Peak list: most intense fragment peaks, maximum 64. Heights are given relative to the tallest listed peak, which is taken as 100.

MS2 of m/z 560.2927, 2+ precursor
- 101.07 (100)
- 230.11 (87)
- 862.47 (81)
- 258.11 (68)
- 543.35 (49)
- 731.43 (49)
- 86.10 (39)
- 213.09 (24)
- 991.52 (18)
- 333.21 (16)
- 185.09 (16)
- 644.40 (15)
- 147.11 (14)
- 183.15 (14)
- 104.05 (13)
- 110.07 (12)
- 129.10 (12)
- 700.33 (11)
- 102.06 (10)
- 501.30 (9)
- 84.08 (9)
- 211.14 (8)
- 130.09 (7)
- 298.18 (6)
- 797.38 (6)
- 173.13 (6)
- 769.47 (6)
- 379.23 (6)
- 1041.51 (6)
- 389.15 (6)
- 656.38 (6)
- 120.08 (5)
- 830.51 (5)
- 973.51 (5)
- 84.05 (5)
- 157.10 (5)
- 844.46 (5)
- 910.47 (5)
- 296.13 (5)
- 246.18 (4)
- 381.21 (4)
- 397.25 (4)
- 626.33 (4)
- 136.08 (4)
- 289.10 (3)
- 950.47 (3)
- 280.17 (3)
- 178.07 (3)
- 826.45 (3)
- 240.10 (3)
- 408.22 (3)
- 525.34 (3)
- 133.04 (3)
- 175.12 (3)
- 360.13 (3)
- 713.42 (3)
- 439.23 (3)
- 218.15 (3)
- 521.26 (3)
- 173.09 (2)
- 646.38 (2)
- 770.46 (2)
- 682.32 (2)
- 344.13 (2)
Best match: (+57.02)-AEMSTPLSVK
Conf.: medium
Precursor neutral mass: 1118.571 Da
Marked peaks:
ion	m/z
y1	147.11
y2	246.18
y3	333.21
y5	543.35
y6	644.40
y7	731.43
y8	862.47
y9	991.52
b2	258.11
b3	389.15
y1-H2O	129.10
y1-NH3	130.09
y5-H2O	525.34
y7-H2O	713.42
y8-H2O	844.46
y9-H2O	973.51
b2-H2O	240.10
a1	101.07
a2	230.11
internal PL-CO	183.15
internal PL	211.14
internal PLS-H2O	280.17
internal PLS	298.18
internal PLSV	397.25
imm(E-H2O)	84.05
imm(K-NH3)	84.08
imm(L/I)	86.10
imm(E)	102.06
imm(M)	104.05

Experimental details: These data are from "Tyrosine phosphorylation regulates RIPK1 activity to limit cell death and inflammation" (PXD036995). The biological material was derived from Homo sapiens. The sample: strain: HEK293T; material: cells; genotype: overexpression of Flag-tagged human RIPK1; treatment: anti-Flag pull-down of Flag-RIPK1; extract: anti-Flag immunoprecipitate, in-gel tryptic digest. Protease: trypsin. Instrument used: Orbitrap Fusion. Fragmentation used: HCD.